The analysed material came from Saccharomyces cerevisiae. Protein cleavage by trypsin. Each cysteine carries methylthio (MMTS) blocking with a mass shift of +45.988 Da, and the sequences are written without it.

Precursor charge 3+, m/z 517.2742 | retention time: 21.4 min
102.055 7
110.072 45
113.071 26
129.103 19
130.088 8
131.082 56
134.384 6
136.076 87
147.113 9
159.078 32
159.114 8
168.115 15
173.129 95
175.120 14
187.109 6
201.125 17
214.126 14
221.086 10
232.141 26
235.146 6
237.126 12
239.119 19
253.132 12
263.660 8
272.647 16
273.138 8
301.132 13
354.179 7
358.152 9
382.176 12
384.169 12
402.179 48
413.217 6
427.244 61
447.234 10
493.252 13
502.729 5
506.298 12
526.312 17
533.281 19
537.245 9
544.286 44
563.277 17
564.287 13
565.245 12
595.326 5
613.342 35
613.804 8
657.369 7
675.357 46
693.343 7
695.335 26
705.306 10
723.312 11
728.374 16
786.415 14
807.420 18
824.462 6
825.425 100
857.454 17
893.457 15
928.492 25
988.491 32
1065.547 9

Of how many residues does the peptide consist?
Peptide length = 15 residues.

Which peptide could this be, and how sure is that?
SIGQVHAAELPSGQR (99%)

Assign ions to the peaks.
102.06 (imm(E)) | 110.07 (imm(H)) | 173.13 (a2) | 175.12 (y1) | 201.13 (b2) | 272.65 (y5(2+)) | 447.23 (y4) | 533.28 (y10(2+)) | 544.29 (y5) | 657.37 (y6) | 675.36 (y13(2+)) | 786.42 (y7) | 857.45 (y8) | 893.46 (b9) | 928.49 (y9) | 1065.55 (y10)

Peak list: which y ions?
y1, y4, y5, y6, y7, y8, y9, y10 and y13.

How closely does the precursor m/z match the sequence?
By calculation the m/z is 517.2742, which means an error of -0.1 ppm.

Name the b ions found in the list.
b2 and b9.

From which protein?
Atypical kinase COQ8, mitochondrial (COQ8, P27697), residues 198 to 212.